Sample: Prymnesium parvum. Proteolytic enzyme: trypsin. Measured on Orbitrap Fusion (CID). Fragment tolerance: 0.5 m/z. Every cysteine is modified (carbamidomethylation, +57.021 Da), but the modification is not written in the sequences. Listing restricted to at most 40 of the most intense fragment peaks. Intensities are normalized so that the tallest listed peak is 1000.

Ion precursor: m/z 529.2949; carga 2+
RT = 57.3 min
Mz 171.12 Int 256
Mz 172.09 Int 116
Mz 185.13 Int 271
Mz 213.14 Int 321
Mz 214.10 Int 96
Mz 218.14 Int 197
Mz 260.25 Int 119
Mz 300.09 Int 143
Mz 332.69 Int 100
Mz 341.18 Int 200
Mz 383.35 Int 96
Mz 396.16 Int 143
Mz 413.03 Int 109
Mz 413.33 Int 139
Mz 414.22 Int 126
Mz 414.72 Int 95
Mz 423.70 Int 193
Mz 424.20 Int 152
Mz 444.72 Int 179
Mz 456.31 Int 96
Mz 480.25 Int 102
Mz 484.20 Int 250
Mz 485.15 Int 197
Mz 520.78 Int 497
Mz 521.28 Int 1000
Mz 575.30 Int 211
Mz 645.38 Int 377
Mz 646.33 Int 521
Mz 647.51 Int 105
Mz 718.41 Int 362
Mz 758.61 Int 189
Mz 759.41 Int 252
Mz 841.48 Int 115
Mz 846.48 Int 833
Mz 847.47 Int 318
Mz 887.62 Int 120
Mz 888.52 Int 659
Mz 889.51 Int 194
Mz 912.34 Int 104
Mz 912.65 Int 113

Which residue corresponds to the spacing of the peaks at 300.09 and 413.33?
They sit 113.24 apart, and that matches leucine or isoleucine (L/I) (residue mass 113.08).

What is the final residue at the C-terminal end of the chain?
K (lysine).

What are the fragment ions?
218.14 y2, 645.38 y6, 758.61 y7, 887.62 y8, 171.12 b2, 300.09 b3, 413.33 b4, 484.20 b5, 520.78 precursor-H2O^2, 521.28 precursor-NH3^2

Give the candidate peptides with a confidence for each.
AVELANELAK
Probability correct: 99%
Could also be: nothing close

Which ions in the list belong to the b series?
b2, b3, b4 and b5.

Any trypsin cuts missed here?
Missed cleavages: none.

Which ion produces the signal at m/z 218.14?
m/z 218.14 corresponds to y2, i.e. the last 2 residues (AK), charge 1+.

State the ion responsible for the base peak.
The peak at m/z 521.28 is assigned to precursor-NH3^2, which represents the whole peptide after loss of ammonia.